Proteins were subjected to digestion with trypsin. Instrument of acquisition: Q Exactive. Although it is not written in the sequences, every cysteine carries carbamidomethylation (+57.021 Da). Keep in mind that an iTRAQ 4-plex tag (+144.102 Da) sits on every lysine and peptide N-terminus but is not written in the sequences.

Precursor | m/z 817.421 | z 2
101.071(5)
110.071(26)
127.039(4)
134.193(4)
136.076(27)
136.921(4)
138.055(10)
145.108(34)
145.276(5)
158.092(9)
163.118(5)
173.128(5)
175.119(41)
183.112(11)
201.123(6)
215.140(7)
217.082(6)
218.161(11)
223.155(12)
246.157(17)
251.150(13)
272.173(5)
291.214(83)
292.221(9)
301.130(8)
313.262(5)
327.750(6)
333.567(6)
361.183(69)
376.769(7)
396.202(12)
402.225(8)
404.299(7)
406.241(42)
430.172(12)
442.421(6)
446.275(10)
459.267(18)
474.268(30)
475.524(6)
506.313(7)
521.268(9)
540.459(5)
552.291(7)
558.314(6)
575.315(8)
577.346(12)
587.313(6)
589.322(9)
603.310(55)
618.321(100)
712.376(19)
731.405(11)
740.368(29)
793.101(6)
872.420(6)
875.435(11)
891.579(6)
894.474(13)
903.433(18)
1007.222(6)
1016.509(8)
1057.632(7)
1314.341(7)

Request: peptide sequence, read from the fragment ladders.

Charge 2+ and m/z 817.421 put the neutral mass of the precursor at 1632.827 Da.

The y ions, taken from the C-terminus, build up from water plus a proton (19.018):
y1 291.214: +272.196 = K(+144.10)
y2 406.241: +115.027 = D
y3 521.268: +115.027 = D
y4 618.321: +97.053 = P
y5 731.405: +113.084 = L/I
y6 894.474: +163.069 = Y
What remains between the final y ion and the whole peptide (MH+)? 739.36 = a stretch of undetermined residues

Here is the b series, read from the N-terminus and starting from a proton (1.007):
b1 246.157: +245.150 = T with the terminal +144.10
b2 361.183: +115.026 = D
b3 474.268: +113.085 = L/I
b4 603.310: +129.042 = E
b5 740.368: +137.058 = H
b6 903.433: +163.065 = Y
b7 1016.509: +113.076 = L/I

With a calculated mass of 1632.824 Da, TDIEHYIPDDK is the matched peptide. The masses do not tell L from I, so that choice is not read from the ladders.

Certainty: high
Ion assignments: 618.321 [y4], 291.214 [y1], 361.183 [b2], 603.310 [b4], 406.241 [y2], 145.108 [tag ion], 474.268 [b3], 740.368 [b5], 136.076 [Y immonium], 110.071 [H immonium], 712.376 [a5], 903.433 [b6], 246.157 [b1], 894.474 [y6], 430.172 [internal-EHY], 875.435 [a6], 218.161 [a1], 731.405 [y5], 446.275 [a3], 521.268 [y3], 301.130 [internal-HY], 1016.509 [b7], 575.315 [a4]